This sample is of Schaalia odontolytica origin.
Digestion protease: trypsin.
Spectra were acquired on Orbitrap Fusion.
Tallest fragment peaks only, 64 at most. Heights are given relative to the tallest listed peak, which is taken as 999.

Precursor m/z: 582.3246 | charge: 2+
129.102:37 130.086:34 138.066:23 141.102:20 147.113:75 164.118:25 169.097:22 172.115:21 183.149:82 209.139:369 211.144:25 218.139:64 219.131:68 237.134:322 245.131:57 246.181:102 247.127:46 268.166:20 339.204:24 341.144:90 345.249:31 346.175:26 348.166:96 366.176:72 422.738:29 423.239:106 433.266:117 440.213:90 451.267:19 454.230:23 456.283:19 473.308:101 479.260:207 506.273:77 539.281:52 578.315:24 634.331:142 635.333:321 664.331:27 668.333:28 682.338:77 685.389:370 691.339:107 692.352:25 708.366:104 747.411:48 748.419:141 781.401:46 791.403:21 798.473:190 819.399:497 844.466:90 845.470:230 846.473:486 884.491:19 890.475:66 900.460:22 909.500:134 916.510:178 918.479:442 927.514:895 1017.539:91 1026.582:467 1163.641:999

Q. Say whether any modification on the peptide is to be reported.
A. No, none to report.

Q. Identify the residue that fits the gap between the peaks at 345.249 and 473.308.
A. Subtraction gives 128.059, which matches the residue mass of glutamine (Q) (128.059).

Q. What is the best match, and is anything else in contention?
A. HVELPDQVVK (prob. 0.99)

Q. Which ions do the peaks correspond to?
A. 147.113 y(1) +K; 246.181 y(2) +V; 345.249 y(3) +V; 473.308 y(4) +Q; 685.389 y(6) +PD; 798.473 y(7) +L; 927.514 y(8) +E; 1026.582 y(9) +V; 237.134 b(2) +HV; 366.176 b(3) +E; 479.260 b(4) +L; 691.339 b(6) +PD; 346.175 b(6)++; 819.399 b(7) +Q; 1017.539 b(9) +VV; 129.102 y(1)-H2O; 130.086 y(1)-NH3; 456.283 y(4)-NH3; 909.500 y(8)-H2O; 348.166 b(3)-H2O; 900.460 b(8)-H2O; 209.139 a(2); 451.267 a(4); 791.403 a(7); 1163.641 precursor; 183.149 LP-CO internal; 211.144 LP internal; 341.144 PDQ internal; 440.213 PDQV internal; 454.230 LPDQ internal; 539.281 PDQVV internal

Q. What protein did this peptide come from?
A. Small ribosomal subunit protein bS1 (rpsA, A0A0V8RR48), residues 327 to 336; number of other genes with the same peptide: 1.